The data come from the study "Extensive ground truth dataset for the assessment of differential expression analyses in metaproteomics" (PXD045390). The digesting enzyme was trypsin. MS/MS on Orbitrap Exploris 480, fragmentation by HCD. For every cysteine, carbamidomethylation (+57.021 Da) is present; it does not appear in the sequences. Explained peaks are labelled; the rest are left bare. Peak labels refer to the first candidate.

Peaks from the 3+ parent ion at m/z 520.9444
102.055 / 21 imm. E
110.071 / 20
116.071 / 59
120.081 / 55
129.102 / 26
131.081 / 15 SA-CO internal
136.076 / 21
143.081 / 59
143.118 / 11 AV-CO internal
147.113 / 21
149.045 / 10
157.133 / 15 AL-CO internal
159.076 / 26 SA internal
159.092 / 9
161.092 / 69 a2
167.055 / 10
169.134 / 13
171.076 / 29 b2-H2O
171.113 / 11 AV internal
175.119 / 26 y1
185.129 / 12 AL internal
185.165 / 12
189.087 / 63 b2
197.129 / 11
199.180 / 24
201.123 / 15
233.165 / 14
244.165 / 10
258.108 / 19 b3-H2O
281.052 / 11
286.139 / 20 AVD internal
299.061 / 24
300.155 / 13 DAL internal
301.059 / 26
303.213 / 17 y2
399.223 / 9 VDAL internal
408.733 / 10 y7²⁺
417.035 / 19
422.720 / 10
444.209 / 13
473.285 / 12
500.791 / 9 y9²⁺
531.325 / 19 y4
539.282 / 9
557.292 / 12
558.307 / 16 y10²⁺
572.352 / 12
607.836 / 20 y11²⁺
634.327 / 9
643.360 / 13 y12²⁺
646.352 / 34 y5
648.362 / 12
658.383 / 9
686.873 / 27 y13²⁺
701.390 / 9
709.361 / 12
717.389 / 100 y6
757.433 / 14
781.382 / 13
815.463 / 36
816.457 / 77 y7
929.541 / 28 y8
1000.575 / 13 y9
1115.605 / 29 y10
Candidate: STSAVDALVADVEKR - 99%
Modified residues: none
Elemental formula: C65H113N19O25
Theoretical neutral mass: 1559.8155 Da
Explained intensity: 54%
Bonds covered: 12 of 14
Measured neutral mass: 1559.811 Da
Residues whose order the peaks leave open: S1-T2, V12-E13